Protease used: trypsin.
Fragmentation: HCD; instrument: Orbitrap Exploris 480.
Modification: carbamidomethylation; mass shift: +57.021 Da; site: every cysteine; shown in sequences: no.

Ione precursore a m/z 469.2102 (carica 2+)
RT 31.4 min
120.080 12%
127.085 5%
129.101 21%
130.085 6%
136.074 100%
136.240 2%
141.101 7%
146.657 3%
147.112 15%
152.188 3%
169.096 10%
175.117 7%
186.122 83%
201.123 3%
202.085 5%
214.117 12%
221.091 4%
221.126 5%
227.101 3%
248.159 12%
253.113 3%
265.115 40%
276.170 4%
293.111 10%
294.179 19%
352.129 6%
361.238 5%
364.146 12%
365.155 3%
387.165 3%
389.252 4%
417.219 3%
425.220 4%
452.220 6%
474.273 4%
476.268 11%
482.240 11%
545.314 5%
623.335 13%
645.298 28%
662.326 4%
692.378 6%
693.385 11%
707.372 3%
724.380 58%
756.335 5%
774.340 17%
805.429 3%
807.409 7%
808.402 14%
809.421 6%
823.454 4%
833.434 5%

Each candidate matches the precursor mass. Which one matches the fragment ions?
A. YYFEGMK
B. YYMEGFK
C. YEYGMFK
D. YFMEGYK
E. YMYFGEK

It's C: YEYGMFK. The number of matched b and y ions is 2 for A, 3 for B, 7 for C, 2 for D and 2 for E.

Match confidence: 99%
Assignments: 136.07: immonium Y; 265.12: a2; 645.30: y5; 129.10: y1-H2O; 294.18: y2; 774.34: y6; 147.11: y1; 120.08: immonium F; 482.24: y4; 293.11: b2; 130.09: y1-NH3; 352.13: int YGM; 756.34: y6-H2O; 221.09: int YG; 425.22: y3; 276.17: y2-H2O